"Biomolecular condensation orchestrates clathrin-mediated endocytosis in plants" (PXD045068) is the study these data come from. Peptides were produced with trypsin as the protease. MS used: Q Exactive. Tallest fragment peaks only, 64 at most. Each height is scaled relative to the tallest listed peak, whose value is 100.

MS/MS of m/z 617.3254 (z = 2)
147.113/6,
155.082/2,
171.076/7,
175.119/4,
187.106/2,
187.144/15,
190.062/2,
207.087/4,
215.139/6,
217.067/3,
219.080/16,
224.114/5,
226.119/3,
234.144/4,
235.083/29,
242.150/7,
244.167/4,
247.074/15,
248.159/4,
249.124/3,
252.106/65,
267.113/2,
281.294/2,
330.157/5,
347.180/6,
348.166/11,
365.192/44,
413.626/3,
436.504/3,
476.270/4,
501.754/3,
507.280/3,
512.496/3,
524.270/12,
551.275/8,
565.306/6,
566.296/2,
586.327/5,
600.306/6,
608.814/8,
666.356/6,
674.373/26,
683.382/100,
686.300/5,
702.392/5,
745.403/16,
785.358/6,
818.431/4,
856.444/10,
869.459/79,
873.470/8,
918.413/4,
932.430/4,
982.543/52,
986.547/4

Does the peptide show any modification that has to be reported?
Negative.

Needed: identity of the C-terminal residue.
The residue is arginine (R).

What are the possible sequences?
#1 NHLWPSGPLGR, secure

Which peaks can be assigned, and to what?
y7 (683.382), y8 (869.459), b2 (252.106), y9 (982.543), b3 (365.192), b2-NH3 (235.083), b3-NH3 (348.166), precursor-NH3++ (608.814), b4 (551.275), y7-NH3 (666.356), b3-H2O (347.180), y6 (586.327), a2 (224.114), y1 (175.119), b9++ (501.754), int. GP (155.082)

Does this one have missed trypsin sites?
No missed cleavages.

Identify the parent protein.
Protein NEDD1 (NEDD1, B3H5K9), residues 387 to 397 (other genes whose proteins hold it: 3).

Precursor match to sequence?
The expected m/z is 617.3280, making the error -4.2 ppm.

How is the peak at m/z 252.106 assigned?
The annotation at m/z 252.106 is b2, which stands for the first 2 residues (NH), charge 1+.